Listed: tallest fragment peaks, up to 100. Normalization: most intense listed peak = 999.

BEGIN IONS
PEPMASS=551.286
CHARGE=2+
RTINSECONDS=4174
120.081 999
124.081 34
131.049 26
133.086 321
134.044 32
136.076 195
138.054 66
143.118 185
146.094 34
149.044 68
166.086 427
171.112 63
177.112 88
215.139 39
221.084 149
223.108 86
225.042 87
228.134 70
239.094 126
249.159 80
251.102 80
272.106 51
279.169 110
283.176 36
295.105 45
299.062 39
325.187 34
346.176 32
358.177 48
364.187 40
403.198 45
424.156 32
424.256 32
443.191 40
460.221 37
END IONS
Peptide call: GLGMTLSYLF (prob. 0.99)
Modified residues: none; Chemical formula: C52H80N10O14S; Intensity explained: 62%; Cleavages seen: 5 of 9; Protein match: NADH dehydrogenase [ubiquinone] iron-sulfur protein 8, mitochondrial (Ndufs8, Q8K3J1); Protein positions: 69-78; Organism: Mus musculus; Precursor neutral mass: 1100.557 Da; Specificity: one end was not made by the enzyme
Ion assignments: immonium F 120.081, y1 166.086, immonium Y 136.076, a2 143.118, y2 279.169, internal SY-CO 223.108, internal SY 251.102, b3 228.134, b2 171.112, internal LGMT 403.198, internal LSY 364.187, internal TL 215.139, b5 460.221, internal MTL 346.176

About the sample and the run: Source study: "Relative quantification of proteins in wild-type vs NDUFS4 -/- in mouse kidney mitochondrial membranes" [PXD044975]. The sample was prepared from Mus musculus. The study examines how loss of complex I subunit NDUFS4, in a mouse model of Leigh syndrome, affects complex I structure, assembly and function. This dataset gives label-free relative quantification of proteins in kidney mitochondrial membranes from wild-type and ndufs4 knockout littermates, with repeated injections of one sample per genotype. Sample details: material: kidney mitochondrial membranes; genotype: wild type; health: healthy; time: age 4-5 weeks. The peptides come from proteins digested with trypsin. Instrument: Q Exactive HF (fragmentation by HCD).